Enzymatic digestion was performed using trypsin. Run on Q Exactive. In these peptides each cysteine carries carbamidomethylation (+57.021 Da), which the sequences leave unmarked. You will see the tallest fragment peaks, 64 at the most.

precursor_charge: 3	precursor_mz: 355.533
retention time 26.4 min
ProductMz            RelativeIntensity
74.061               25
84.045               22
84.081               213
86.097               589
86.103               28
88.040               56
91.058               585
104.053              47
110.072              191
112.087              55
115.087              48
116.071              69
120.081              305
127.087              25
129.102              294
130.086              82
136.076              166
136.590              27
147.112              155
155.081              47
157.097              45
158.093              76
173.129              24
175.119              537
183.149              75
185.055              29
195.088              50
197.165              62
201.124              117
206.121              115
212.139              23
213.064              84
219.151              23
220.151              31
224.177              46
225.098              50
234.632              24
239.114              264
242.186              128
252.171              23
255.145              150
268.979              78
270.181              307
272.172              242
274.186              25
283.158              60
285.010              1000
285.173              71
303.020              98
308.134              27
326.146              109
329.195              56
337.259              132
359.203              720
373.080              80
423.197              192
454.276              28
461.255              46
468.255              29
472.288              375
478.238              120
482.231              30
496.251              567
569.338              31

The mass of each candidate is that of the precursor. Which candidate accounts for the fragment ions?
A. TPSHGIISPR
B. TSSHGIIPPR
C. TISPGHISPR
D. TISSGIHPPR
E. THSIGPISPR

E
Ion types: b and y; matched: 6 for A, 3 for B, 5 for C, 3 for D and 10 for E.

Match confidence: near certain, 99%
Peak annotations: 74.061 a1; 86.097 Imm-L/I; 110.072 Imm-H; 112.087 Imm-R-NH3; 127.087 internal GP-CO; 136.590 y2^2; 155.081 internal GP; 158.093 y1-NH3; 173.129 internal SI-CO; 175.119 y1; 201.124 internal SI; 225.098 internal HS; 239.114 b2; 255.145 y2-NH3; 272.172 y2; 285.173 y5^2; 308.134 b3-H2O; 326.146 b3; 359.203 y3; 454.276 y4-H2O; 468.255 a5; 472.288 y4; 478.238 b5-H2O; 496.251 b5; 569.338 y5